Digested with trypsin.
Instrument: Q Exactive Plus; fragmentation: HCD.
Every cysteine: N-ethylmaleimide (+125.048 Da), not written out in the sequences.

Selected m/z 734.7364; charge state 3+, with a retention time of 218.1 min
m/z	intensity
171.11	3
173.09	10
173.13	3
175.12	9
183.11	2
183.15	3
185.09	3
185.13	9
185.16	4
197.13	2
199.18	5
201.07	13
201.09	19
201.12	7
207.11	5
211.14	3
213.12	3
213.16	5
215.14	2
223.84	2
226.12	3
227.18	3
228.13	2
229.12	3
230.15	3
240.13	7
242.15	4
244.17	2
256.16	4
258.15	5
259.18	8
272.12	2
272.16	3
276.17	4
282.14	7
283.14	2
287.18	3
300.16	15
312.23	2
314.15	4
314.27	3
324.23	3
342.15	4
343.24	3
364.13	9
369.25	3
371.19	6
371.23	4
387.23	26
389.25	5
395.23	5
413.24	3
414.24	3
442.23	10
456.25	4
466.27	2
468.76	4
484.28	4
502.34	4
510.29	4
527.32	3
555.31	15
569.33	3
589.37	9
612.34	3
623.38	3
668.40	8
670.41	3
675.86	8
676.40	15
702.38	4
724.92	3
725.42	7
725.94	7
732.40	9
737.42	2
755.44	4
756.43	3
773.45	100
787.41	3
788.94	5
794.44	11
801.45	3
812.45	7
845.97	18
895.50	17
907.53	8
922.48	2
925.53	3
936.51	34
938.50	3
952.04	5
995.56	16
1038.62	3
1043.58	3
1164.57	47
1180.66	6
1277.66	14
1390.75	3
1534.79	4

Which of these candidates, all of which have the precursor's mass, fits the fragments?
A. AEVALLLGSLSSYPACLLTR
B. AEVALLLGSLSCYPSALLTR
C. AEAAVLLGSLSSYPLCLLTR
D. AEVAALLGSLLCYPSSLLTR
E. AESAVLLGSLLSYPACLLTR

Candidate D, AEVAALLGSLLCYPSSLLTR.

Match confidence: secure
Labelled peaks:
* 171.11 = internal VA
* 173.09 = a2
* 173.13 = internal SL-CO
* 175.12 = y1
* 183.11 = internal SL-H2O
* 185.09 = internal PS
* 185.13 = internal AL
* 197.13 = internal LT-H2O
* 199.18 = internal LL-CO
* 201.09 = b2
* 201.12 = internal SL
* 215.14 = internal LT
* 227.18 = internal LL
* 229.12 = internal EV
* 240.13 = internal LGS-H2O
* 242.15 = internal VAA
* 256.16 = internal AAL
* 258.15 = internal LGS
* 272.12 = internal PSS
* 272.16 = a3
* 276.17 = y2
* 282.14 = b3-H2O
* 300.16 = b3
* 314.15 = internal LC-CO
* 342.15 = internal LC
* 369.25 = internal AALL
* 371.19 = b4
* 371.23 = internal LLGS
* 387.23 = y7++
* 389.25 = y3
* 414.24 = a5
* 442.23 = b5
* 468.76 = y8++
* 502.34 = y4
* 527.32 = a6
* 555.31 = b6
* 589.37 = y5
* 668.40 = b7
* 676.40 = y6
* 725.42 = b8
* 755.44 = y7-H2O
* 756.43 = y7-NH3
* 773.45 = y7
* 794.44 = b9-H2O
* 812.45 = b9
* 907.53 = b10-H2O
* 925.53 = b10
* 936.51 = y8
* 1038.62 = b11
* 1164.57 = y9
* 1277.66 = y10
* 1390.75 = y11
* 1534.79 = y13
Looks chimeric with: VLVLELVGDLLER [z=2] - b2 213.16, b3 312.23, y6 702.38, y7 801.45, y9 1043.58